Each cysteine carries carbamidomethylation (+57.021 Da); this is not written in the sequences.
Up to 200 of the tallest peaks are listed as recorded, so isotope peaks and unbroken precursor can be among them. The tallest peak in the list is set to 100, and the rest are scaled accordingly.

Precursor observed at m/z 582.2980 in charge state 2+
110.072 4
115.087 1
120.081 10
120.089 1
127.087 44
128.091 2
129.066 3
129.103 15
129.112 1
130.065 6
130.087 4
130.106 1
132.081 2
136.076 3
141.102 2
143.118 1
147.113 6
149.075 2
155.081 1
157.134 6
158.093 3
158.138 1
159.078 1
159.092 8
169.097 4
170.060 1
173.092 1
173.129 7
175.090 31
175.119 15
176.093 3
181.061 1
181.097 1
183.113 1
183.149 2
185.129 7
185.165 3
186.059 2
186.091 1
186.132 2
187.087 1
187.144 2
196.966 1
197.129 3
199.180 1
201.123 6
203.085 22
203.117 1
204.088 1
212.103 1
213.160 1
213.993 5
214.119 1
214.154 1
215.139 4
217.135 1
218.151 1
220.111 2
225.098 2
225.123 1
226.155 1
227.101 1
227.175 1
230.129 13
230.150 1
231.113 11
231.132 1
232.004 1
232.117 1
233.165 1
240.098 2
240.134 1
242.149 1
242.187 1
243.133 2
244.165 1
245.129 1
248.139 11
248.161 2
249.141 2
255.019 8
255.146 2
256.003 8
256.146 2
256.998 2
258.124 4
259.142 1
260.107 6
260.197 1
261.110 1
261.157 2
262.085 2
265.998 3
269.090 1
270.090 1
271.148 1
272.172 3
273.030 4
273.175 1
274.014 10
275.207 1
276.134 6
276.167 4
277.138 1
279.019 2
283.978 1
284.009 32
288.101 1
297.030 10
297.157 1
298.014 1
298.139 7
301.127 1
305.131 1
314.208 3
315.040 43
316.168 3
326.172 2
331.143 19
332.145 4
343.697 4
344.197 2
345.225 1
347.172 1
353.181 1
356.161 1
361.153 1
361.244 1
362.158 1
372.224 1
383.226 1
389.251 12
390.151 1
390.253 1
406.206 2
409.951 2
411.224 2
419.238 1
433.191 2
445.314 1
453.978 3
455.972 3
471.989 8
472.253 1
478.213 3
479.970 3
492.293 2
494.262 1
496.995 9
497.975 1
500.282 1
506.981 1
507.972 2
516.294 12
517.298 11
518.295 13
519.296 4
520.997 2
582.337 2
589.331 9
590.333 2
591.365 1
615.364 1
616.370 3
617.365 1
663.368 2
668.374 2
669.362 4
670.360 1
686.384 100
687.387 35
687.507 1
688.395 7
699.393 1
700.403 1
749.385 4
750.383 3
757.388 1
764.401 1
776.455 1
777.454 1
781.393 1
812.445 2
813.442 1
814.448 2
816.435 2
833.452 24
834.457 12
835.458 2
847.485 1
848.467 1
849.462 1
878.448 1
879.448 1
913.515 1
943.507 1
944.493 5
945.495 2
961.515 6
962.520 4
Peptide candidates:
  AMQFPAELTR, probability 0.99
Mods: none | Elemental formula: C51H82N14O15S | Calculated monoisotopic mass: 1162.5805 Da | Error: +0.8 ppm | Intensity explained: 48% | Backbone bonds with an ion: 8 of 9 | Source protein: Adhesion G-protein coupled receptor G5 (ADGRG5, Q8IZF4) | Order taken from the database: A1-M2
Fragment annotation: 120.081 -> imm. F, 141.102 -> int. PA-CO, 158.093 -> y1-NH3, 169.097 -> int. PA, 175.090 -> a2, 175.119 -> y1, 176.093 -> a2 13C, 187.144 -> int. LT-CO, 197.129 -> int. LT-H2O, 203.085 -> b2, 204.088 -> b2 13C, 215.139 -> int. LT, 217.135 -> int. FP-CO, 225.123 -> int. EL-H2O, 243.133 -> int. EL, 245.129 -> int. FP, 248.139 -> int. QF-CO, 249.141 -> int. QF-CO 13C, 259.142 -> y2-NH3, 260.107 -> int. MQ, 261.110 -> int. MQ 13C, 276.134 -> int. QF, 276.167 -> y2, 277.138 -> int. QF 13C, 298.139 -> int. PAE, 316.168 -> int. FPA, 331.143 -> b3, 332.145 -> b3 13C, 343.697 -> y6++, 344.197 -> y6++ 13C, 372.224 -> y3-NH3, 389.251 -> y3, 390.253 -> y3 13C, 411.224 -> int. PAEL, 472.253 -> y8-H2O++, 478.213 -> b4, 500.282 -> y4-H2O, 518.295 -> y4, 519.296 -> y4 13C, 589.331 -> y5, 590.333 -> y5 13C, 668.374 -> y6-H2O, 669.362 -> y6-NH3, 670.360 -> y6-NH3 13C, 686.384 -> y6, 687.387 -> y6 13C, 688.395 -> y6 13C2, 833.452 -> y7, 834.457 -> y7 13C, 835.458 -> y7 13C2, 943.507 -> y8-H2O, 944.493 -> y8-NH3, 945.495 -> y8-NH3 13C, 961.515 -> y8, 962.520 -> y8 13C

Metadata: Organism(s): Homo sapiens. MS2 fragmentation method: HCD.